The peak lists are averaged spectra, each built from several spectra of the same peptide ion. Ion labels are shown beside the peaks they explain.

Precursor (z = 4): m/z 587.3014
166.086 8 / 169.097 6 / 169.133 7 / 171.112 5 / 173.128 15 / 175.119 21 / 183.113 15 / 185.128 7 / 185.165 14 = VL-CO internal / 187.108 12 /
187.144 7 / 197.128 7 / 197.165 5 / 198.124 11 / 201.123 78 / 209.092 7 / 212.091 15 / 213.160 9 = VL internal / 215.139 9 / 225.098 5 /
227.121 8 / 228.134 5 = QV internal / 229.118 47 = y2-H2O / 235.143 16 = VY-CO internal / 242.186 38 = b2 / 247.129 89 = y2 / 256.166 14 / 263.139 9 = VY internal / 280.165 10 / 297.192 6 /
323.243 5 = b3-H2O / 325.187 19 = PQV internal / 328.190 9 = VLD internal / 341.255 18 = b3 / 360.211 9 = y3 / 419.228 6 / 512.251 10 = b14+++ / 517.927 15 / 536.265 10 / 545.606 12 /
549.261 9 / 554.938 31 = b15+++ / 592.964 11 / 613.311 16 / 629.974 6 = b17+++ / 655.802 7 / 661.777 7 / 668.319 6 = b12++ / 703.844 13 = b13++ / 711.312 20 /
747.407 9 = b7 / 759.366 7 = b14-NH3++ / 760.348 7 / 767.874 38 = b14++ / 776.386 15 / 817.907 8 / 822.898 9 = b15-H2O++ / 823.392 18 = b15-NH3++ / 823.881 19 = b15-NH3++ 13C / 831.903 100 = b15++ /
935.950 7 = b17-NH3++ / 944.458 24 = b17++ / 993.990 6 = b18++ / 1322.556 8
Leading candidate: LKVYAGN[Deamidated]EHNHAAQQPQVLDI [80%]; or LKVYAGNEHN[Deamidated]HAAQQPQVLDI [15%]
Organism: Escherichia coli

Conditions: Source species: Escherichia coli. Fragmentation: HCD.